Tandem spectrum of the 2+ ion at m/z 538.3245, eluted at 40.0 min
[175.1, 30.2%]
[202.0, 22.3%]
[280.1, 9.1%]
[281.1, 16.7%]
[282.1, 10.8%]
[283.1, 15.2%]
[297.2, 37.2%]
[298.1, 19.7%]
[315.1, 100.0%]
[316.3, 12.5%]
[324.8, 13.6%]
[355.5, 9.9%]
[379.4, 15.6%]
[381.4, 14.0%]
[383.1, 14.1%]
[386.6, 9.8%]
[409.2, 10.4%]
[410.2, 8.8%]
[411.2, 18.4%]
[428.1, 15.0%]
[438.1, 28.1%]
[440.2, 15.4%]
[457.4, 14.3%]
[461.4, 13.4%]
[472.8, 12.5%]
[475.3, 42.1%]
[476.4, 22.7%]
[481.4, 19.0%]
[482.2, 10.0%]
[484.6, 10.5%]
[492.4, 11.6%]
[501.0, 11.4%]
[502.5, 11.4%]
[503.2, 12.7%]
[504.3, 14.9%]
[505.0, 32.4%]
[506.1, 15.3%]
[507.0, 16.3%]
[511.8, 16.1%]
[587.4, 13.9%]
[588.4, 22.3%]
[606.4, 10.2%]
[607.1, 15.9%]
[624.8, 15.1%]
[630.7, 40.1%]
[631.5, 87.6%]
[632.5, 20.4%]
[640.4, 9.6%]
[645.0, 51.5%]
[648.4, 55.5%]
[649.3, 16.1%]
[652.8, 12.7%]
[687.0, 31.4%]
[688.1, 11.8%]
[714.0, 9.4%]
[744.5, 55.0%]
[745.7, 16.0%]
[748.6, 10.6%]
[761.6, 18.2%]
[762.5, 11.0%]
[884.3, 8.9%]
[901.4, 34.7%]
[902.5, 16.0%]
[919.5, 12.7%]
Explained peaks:
b3+ 315.1
y5+ 648.4
y6-NH3+ 744.5
b3-H2O+ 297.2
b8+ 901.4
y1+ 175.1
b2+ 202.0
y8++ 481.4
b4-NH3+ 411.2
y6+ 761.6
y5+ M+1 649.3
b8+ M+1 902.5
b4+ 428.1
y6++ 381.4
y5++ 324.8
y6+ M+1 762.5
Hits:
1. NSLILGFRR [near certain]
Modified residues: none
Theoretical neutral mass: 1074.6298 Da
Error: +4.3 ppm
Source protein: Leucine-rich PPR motif-containing protein, mitochondrial (Lrpprc, Q6PB66)
Taxon: Mus musculus
Precursor neutral mass: 1074.634 Da
Order not fixed by the main ion series: L5-R8

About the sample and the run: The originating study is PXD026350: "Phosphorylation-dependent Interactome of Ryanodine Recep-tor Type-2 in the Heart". The specimen is from Mus musculus. Sample details: material: heart ventricle lysate. Enzyme: trypsin. The mass spectrometer used was LTQ Orbitrap Discovery, with CID as the fragmentation method. Fragment m/z values are accurate only to about 0.5.